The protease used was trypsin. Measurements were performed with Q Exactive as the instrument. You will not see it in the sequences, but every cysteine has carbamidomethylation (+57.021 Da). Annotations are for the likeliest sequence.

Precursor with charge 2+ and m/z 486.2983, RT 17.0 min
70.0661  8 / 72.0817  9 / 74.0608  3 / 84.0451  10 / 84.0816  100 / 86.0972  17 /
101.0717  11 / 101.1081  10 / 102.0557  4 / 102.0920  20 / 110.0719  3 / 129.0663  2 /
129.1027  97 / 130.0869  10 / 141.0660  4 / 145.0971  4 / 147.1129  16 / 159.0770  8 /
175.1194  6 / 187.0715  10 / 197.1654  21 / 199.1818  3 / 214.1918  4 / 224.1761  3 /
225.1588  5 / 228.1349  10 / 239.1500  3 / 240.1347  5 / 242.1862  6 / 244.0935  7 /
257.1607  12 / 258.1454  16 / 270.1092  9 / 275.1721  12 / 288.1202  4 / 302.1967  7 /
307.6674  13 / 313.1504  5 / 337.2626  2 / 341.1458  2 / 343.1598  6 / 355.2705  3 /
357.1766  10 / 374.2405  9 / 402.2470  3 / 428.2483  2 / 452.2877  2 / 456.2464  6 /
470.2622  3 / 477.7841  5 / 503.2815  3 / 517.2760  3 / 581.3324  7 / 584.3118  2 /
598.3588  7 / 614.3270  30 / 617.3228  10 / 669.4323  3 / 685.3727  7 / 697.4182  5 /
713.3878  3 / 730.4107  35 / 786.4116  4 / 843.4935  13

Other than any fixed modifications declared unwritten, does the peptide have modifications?
No reportable modification.

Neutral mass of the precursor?
970.582 Da [(m/z − 1.00728) × 2].

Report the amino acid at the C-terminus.
Lysine, written K.

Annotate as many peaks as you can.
[(84.08, "imm(K-17)"), (129.10, "y1-18"), (730.41, "y6"), (86.10, "imm(L/I)"), (147.11, "y1"), (258.15, "y2-17"), (843.49, "y7"), (257.16, "y2-18"), (275.17, "y2"), (101.07, "imm(Q)"), (130.09, "y1-17"), (84.05, "imm(E-18)"), (617.32, "y5"), (101.11, "a1"), (357.18, "internal-LNE"), (72.08, "imm(V)"), (374.24, "y3"), (598.36, "b5"), (581.33, "b5-17"), (343.16, "internal-NEV"), (456.25, "internal-LNEV"), (242.19, "b2"), (477.78, "precursor-17(2+)"), (225.16, "b2-17"), (697.42, "b6"), (214.19, "a2"), (102.06, "imm(E)"), (224.18, "b2-18"), (470.26, "internal-ILNE"), (503.28, "y4"), (713.39, "y6-17"), (355.27, "b3"), (669.43, "a6"), (337.26, "b3-18"), (452.29, "b4-17")]

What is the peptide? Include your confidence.
1. KILNEVQK - 99%

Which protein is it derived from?
Peptidase M24 domain-containing protein (FUG_LOCUS245033, A0A2H3FHM6, Gibberella zeae), residues 283 to 290.

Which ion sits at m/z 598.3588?
At m/z 598.3588 the ion is b5, which denotes the first 5 residues (KILNE), charge 1+.